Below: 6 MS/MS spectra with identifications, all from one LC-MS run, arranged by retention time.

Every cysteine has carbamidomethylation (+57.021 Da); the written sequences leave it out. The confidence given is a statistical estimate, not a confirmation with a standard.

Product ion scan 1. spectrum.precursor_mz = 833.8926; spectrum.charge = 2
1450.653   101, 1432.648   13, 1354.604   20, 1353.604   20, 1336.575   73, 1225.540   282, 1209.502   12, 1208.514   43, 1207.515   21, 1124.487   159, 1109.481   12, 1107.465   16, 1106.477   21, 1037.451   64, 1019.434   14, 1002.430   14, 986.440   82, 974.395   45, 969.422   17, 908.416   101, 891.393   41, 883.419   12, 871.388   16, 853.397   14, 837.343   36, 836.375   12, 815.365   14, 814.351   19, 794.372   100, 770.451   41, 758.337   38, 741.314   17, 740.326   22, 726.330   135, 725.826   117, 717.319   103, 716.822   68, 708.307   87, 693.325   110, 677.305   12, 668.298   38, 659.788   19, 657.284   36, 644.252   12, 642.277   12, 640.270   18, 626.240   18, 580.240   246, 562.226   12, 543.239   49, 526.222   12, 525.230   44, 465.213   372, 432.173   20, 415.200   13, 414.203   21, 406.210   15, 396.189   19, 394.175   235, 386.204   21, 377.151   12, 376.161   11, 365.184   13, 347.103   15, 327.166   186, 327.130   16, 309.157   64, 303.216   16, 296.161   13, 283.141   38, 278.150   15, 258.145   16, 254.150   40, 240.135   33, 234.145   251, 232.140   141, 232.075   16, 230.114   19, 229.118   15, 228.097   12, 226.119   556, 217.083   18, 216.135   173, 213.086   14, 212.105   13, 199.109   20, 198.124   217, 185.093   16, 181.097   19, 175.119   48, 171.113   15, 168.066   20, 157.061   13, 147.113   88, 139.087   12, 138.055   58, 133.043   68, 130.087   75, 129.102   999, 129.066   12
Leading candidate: SKPQTSENTLDACSK at M+1, 99%
Mods: only the fixed ones | Molecular formula: C66H112N20O28S | Protein's organism: Treponema denticola | Order not shown by the fragments: S1-K2
Peak annotations: y1-H2O (129.102), y1-NH3 (130.087), imm(C(cam)) (133.043), y1 (147.113), b2-H2O (198.124), b2-NH3 (199.109), internal-QT-H2O (212.105), b2 (216.135), internal-SE (217.083), internal-PQ (226.119), internal-LD (229.118), internal-QT (230.114), internal-AC (232.075), y2 (234.145), b3-NH3 (296.161), internal-PQT-H2O (309.157), internal-PQT (327.166), internal-DAC (347.103), y3-H2O (376.161), y3-NH3 (377.151), y3 (394.175), internal-TSEN (432.173), y4 (465.213), internal-PQTSE (543.239), y5-H2O (562.226), y5 (580.240), internal-PQTSEN (657.284), y12-H2O 2+ (668.298), y12 2+ (677.305), y6 (693.325), b13-NH3 2+ (708.307), b13 2+ (716.822), y13-NH3 2+ (717.319), y13 2+ (725.826), y13 2+ iso1 (726.330), y7 (794.372), y8-NH3 (891.393), y8 (908.416), y9 (1037.451), y10-H2O (1106.477), y10-NH3 (1107.465), y10 (1124.487), y11-NH3 (1208.514), y11 (1225.540), y12-NH3 (1336.575), y12 (1353.604), y12 iso1 (1354.604), b13 (1432.648), y13 (1450.653)

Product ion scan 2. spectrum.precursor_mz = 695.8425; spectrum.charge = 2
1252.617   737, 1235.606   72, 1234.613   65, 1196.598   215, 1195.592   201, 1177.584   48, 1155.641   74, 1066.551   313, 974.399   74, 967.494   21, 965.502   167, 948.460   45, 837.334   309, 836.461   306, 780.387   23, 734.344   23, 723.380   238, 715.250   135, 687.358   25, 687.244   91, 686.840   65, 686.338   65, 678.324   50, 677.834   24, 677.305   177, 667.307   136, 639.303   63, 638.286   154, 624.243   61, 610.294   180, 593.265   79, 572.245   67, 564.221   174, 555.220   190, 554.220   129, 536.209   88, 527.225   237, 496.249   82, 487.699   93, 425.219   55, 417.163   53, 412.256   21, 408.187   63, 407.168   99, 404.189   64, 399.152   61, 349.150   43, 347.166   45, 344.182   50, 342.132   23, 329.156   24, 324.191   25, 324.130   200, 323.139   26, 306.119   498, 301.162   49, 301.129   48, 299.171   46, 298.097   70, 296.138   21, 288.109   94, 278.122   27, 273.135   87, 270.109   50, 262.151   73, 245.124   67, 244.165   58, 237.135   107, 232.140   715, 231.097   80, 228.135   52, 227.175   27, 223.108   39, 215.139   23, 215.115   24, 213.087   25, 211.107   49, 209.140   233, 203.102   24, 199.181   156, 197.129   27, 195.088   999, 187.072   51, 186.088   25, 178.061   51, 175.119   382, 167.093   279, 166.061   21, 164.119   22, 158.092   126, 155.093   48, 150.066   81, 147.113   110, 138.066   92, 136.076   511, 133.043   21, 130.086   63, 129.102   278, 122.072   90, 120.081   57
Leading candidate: HGETEIINAYSR at M+1, 99%
Mods: none | Molecular formula: C59H92N18O21 | Protein's organism: Treponema denticola | Order not shown by the fragments: none
Peak annotations: imm(Y) (136.076), y1-NH3 (158.092), a2 (167.093), y1 (175.119), internal-NA (186.088), internal-GE (187.072), b2 (195.088), internal-II-CO (199.181), internal-ET-CO (203.102), internal-ET-H2O (213.087), internal-II (227.175), internal-IN (228.135), internal-ET (231.097), y2-NH3 (245.124), y2 (262.151), a3 (296.138), internal-INA (299.171), b3-H2O (306.119), b3 (324.130), internal-TEI (344.182), internal-NAY (349.150), b4-H2O (407.168), y3-NH3 (408.187), internal-IINA (412.256), internal-GETE (417.163), y3 (425.219), y4 (496.249), b5-H2O (536.209), b5 (554.220), b5 iso1 (555.220), y5-NH3 (593.265), y5 (610.294), b6 (667.307), precursor-H2O 2+ (686.338), precursor-H2O 2+ iso1 (686.840), y6 (723.380), b7 (780.387), y7 (836.461), y8 (965.502), y9 (1066.551), y10-H2O (1177.584), y10 (1195.592), y10 iso1 (1196.598), y11-H2O (1234.613), y11-H2O iso1 (1235.606), y11 (1252.617)

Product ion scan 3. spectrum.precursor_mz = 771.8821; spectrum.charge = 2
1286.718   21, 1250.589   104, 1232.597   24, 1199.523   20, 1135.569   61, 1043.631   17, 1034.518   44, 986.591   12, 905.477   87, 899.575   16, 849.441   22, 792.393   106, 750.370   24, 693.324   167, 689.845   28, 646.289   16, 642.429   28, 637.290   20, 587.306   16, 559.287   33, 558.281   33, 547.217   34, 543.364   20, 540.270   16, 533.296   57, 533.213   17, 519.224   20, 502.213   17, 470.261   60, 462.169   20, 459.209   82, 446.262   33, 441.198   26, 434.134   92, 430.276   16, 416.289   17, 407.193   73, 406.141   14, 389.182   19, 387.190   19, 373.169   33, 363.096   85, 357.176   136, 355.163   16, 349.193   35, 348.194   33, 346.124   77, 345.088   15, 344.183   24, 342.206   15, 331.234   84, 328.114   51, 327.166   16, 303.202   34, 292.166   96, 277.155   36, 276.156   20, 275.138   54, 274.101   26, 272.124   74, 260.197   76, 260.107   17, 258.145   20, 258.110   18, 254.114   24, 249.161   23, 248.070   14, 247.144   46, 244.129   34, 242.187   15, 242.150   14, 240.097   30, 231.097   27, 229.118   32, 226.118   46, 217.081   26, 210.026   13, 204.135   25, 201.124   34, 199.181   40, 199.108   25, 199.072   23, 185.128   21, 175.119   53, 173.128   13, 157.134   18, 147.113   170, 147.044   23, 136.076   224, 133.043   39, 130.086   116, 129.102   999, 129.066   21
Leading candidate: YKDTELVCSDALK at M+1, 99%
Mods: only the fixed ones | Molecular formula: C66H108N16O24S | Protein's organism: Treponema denticola | Order not shown by the fragments: none
Peak annotations: y1-H2O (129.102), y1-NH3 (130.086), imm(C(cam)) (133.043), imm(Y) (136.076), y1 (147.113), y2-H2O (242.187), y2 (260.197), b2-NH3 (275.138), b2 (292.166), internal-DTE-H2O (328.114), y3 (331.234), internal-TEL (344.183), internal-CSD-H2O (345.088), internal-DTE (346.124), internal-CSD (363.096), internal-SDAL (387.190), b3-H2O (389.182), b3 (407.193), internal-CSDA (434.134), y4 (446.262), internal-DTEL (459.209), internal-VCSD (462.169), y5 (533.296), y10-H2O 2+ (559.287), b5 (637.290), y12 2+ (689.845), y6 (693.324), b6 (750.370), y7 (792.393), b7 (849.441), y8 (905.477), y9 (1034.518), y10 (1135.569), y11 (1250.589)

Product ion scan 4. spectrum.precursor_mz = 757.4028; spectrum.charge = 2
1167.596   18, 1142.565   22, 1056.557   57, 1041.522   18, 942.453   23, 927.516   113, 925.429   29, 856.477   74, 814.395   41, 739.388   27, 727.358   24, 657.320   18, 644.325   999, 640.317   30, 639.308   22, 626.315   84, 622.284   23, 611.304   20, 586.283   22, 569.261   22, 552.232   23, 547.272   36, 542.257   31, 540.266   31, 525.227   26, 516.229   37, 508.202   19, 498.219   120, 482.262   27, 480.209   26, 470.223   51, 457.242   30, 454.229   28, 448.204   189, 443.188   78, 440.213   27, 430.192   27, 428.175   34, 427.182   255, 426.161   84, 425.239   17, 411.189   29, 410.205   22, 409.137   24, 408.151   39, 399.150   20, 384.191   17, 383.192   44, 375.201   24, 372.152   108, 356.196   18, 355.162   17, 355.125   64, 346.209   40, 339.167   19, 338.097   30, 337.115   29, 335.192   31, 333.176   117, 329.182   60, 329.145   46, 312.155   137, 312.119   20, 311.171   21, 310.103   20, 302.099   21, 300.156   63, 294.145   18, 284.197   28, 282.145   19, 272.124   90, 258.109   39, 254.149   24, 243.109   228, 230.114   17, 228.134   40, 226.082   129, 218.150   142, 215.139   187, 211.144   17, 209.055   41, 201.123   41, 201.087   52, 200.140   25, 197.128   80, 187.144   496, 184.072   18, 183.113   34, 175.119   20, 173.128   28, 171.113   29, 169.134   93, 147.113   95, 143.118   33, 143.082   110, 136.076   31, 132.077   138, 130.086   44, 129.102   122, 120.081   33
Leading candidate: TLNQEAVIPVDDAK at M+1, 99%
Mods: none | Molecular formula: C65H109N17O24 | Protein's organism: Treponema denticola | Order not shown by the fragments: T1-L2, V7-I8
Peak annotations: y1-H2O (129.102), y1-NH3 (130.086), internal-AV-CO (143.118), y1 (147.113), internal-AV (171.113), a2 (187.144), b2-H2O (197.128), y2-H2O (200.140), internal-EA (201.087), y2-NH3 (201.123), internal-IP (211.144), b2 (215.139), y2 (218.150), internal-LN (228.134), internal-QE-CO (230.114), internal-NQ (243.109), internal-QE (258.109), internal-EAV-H2O (282.145), internal-AVI (284.197), internal-EAV (300.156), internal-DDA (302.099), b3-H2O (311.171), b3-NH3 (312.155), internal-QEA (329.145), b3 (329.182), y3 (333.176), internal-LNQ (356.196), internal-NQE (372.152), internal-IPVD (425.239), internal-PVDD (427.182), y4-H2O (430.192), b4-NH3 (440.213), internal-NQEA (443.188), y4 (448.204), b4 (457.242), internal-PVDDA (498.219), y5 (547.272), b5-NH3 (569.261), b5 (586.283), y6-H2O (626.315), b6-H2O (639.308), b6-H2O iso1 (640.317), y6 (644.325), b6 (657.320), y8 (856.477), y9 (927.516), y10 (1056.557), y11-NH3 (1167.596)

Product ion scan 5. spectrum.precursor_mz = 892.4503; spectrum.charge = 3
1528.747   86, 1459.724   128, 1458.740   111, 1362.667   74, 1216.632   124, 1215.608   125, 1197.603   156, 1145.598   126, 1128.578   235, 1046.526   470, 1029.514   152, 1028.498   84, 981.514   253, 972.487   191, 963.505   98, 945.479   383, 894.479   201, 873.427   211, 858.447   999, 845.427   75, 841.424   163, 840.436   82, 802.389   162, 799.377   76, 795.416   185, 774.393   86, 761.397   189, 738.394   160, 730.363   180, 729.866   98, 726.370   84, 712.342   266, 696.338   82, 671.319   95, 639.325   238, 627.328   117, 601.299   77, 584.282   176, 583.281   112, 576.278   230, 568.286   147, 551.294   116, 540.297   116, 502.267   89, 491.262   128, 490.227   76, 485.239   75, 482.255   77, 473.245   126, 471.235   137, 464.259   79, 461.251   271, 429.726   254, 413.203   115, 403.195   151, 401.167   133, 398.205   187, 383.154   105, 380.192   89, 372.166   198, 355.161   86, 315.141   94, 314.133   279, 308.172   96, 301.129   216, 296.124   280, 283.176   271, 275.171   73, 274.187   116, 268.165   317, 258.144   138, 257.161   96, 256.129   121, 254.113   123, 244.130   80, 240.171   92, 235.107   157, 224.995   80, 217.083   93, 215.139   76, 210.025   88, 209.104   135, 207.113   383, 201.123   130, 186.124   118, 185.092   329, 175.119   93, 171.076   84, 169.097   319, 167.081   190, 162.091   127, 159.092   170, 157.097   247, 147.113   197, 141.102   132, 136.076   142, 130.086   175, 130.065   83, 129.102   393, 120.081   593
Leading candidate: FSPAVYHAVGVSPSEVTSPGKDWQK at M+2, 99%
Mods: none | Molecular formula: C122H181N31O37 | Protein's organism: Treponema denticola | Order not shown by the fragments: F1-S2, P3-A4, Y6-H7, P13-E15, G20-K21
Peak annotations: imm(F) (120.081), y1-H2O (129.102), y1-NH3 (130.086), imm(Y) (136.076), internal-PA-CO (141.102), y1 (147.113), internal-VG (157.097), imm(W) (159.092), internal-SP-H2O (167.081), internal-PA (169.097), internal-SP (185.092), internal-GK (186.124), internal-VT (201.123), a2 (207.113), internal-HA (209.104), internal-SE (217.083), b2 (235.107), internal-KD (244.130), internal-SPA (256.129), y2-H2O (257.161), y2-NH3 (258.144), internal-PAV (268.165), y2 (275.171), internal-PGK (283.176), internal-PSE-H2O (296.124), internal-YH (301.129), internal-HAV (308.172), internal-PSE (314.133), internal-YHA (372.166), internal-PGKD (398.205), internal-SPSE (401.167), b4 (403.195), internal-PSEV (413.203), y7 2+ (429.726), y3 (461.251), internal-AVYH (471.235), y8 2+ (473.245), b5 (502.267), internal-PAVYH (568.286), y4 (576.278), internal-PGKDW (584.282), internal-PAVYHA (639.325), internal-PGKDWQ (712.342), y13 2+ (729.866), y13 2+ iso1 (730.363), y6 (761.397), a7 (774.393), b7 (802.389), y7-H2O (840.436), y7-NH3 (841.424), a8 (845.427), y7 (858.447), b8 (873.427), y8 (945.479), b9 (972.487), b10 (1029.514), y9 (1046.526), b11 (1128.578), y10 (1145.598), b12-H2O (1197.603), b12 (1215.608), y13 (1458.740), b15 (1528.747)

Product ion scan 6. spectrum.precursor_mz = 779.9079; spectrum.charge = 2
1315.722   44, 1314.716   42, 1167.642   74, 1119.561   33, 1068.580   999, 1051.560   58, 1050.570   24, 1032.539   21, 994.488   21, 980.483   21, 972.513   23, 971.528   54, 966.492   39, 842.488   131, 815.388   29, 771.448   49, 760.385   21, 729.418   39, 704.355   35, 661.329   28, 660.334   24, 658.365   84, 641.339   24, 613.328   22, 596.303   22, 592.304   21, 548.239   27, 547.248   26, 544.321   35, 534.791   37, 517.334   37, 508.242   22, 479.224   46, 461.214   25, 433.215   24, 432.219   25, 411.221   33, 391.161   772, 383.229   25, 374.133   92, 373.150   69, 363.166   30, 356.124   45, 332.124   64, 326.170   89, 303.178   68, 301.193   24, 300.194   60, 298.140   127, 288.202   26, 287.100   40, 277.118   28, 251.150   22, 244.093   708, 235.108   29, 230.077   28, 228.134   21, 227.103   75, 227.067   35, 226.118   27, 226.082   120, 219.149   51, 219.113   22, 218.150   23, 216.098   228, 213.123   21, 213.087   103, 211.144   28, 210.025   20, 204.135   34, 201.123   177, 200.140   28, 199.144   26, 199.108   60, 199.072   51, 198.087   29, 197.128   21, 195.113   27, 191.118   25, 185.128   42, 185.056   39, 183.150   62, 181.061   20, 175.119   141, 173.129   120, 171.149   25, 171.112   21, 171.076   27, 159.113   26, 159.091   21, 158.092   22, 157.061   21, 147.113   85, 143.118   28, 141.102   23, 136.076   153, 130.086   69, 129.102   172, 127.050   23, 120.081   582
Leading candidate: NEFVPEAINAQAVR at M+1, 99%
Mods: none | Molecular formula: C68H108N20O22 | Protein's organism: Treponema denticola | Order not shown by the fragments: N1-E2, A10-V13
Peak annotations: imm(F) (120.081), internal-AV-CO (143.118), y1-NH3 (158.092), internal-AV (171.112), y1 (175.119), internal-AI (185.128), internal-VP (197.128), internal-PE-CO (199.108), internal-IN-CO (200.140), a2 (216.098), b2-H2O (226.082), b2-NH3 (227.067), internal-PE (227.103), internal-IN (228.134), b2 (244.093), internal-EF (277.118), internal-PEA (298.140), internal-VPE (326.170), a3 (363.166), b3-H2O (373.150), b3-NH3 (374.133), b3 (391.161), internal-PEAI (411.221), y10 2+ (534.791), y5 (544.321), internal-PEAINA (596.303), y6-NH3 (641.339), y6 (658.365), y7 (771.448), y8 (842.488), y9 (971.528), y10-H2O (1050.570), y10-NH3 (1051.560), y10 (1068.580), y11 (1167.642), y12 (1314.716), y12 iso1 (1315.722)

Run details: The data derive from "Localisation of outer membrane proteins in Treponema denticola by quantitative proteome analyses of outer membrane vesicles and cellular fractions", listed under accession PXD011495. Sample: Treponema denticola ATCC 35405. Proteolysis: trypsin. The instrument was Q Exactive.